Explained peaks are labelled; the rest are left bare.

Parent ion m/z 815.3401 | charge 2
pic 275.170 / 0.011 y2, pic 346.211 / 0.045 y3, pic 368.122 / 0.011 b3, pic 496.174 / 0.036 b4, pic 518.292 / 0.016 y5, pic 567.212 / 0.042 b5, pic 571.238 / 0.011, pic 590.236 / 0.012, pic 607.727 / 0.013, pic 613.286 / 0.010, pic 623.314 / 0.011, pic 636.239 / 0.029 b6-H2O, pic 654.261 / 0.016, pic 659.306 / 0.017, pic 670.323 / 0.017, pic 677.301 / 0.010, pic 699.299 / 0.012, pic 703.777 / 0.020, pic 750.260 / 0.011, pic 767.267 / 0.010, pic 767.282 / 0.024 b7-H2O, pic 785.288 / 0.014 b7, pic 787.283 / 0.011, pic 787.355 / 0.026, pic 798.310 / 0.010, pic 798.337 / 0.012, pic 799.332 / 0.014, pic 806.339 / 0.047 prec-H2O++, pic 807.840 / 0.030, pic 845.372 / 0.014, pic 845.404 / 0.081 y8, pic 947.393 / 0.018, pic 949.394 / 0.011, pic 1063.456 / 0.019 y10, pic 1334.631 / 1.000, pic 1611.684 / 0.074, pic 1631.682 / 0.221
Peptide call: (fo)-HSDQASMPDDTAAQK
Probability correct: 0.75
Runners-up: HS(fo)DQASMPDDTAAQK (0.10); anything else (0.15)

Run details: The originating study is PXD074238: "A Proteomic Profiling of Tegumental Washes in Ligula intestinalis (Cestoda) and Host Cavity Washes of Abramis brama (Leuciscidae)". The sample: extract: PBS wash with protease inhibitors. The peptides result from digestion with trypsin. Mass spectrometer: timsTOF Pro.